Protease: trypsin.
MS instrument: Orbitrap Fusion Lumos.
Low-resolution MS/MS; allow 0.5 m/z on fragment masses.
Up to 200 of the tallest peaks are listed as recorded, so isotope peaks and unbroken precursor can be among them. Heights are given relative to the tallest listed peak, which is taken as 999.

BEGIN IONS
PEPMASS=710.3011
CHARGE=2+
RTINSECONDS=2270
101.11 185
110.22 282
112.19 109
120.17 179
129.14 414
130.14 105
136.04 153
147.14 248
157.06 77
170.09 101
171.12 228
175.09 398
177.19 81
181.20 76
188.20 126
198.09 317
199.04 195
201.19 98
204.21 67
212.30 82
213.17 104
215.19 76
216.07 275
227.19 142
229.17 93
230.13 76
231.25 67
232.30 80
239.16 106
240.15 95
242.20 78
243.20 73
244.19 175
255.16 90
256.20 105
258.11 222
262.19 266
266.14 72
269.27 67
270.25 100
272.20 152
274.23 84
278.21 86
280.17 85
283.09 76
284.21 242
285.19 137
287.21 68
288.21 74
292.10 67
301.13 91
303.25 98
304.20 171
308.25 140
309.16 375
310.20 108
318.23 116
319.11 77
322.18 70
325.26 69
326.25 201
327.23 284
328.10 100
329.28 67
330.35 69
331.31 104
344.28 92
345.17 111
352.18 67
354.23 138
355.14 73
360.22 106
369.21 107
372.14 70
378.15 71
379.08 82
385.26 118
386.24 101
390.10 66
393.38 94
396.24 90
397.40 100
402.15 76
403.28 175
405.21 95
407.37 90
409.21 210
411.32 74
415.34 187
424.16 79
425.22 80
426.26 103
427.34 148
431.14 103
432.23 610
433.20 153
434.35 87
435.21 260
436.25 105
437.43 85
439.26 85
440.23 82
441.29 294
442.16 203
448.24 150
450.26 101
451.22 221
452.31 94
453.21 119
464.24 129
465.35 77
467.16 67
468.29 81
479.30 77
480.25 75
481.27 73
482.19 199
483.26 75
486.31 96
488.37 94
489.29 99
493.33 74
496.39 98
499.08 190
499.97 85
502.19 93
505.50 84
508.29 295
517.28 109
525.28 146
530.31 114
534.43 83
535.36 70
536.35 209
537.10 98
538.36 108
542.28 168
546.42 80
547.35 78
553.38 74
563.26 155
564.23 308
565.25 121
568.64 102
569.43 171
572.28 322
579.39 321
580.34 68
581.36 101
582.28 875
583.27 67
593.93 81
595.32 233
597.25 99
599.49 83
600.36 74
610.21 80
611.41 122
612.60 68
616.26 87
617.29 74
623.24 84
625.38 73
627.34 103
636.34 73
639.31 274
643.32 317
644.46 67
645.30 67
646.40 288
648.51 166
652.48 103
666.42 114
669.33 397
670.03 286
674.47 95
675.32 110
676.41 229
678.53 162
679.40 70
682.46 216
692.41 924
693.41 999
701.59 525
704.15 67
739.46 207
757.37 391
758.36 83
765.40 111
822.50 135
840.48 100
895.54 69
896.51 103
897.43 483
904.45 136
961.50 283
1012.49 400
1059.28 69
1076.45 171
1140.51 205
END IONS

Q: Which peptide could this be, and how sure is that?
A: QSQDGFNAYM(ox)SR
How sure: high
Other contenders: none

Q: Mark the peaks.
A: a_1 = 101.11; imm. F = 120.17; imm. Y = 136.04; y_1-18 = 157.06; y_1 = 175.09; a_2 = 188.20; b_2-18 = 198.09; b_2 = 216.07; y_2-18 = 244.19; y_2 = 262.19; b_3-18 = 326.25; b_3-17 = 327.23; b_3 = 344.28; y_3 = 409.21; b_4-18 = 441.29; y_4 = 572.28; y_5-18 = 625.38; y_5 = 643.32; y_5 M+1 = 644.46; b_6-18 = 645.30; precursor-18(2+) = 701.59; y_6 = 757.37; y_6 M+1 = 758.36; y_7 = 904.45; y_8 = 961.50; y_9 = 1076.45; b_10-18 = 1140.51

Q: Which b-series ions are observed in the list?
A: b2 and b3.

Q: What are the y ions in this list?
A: y1, y2, y3, y4, y5, y6, y7, y8 and y9.

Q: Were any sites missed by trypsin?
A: Zero.

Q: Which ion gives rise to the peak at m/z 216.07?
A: Peak at m/z 216.07, assigned b_2: the first 2 residues (QS), charge 1+.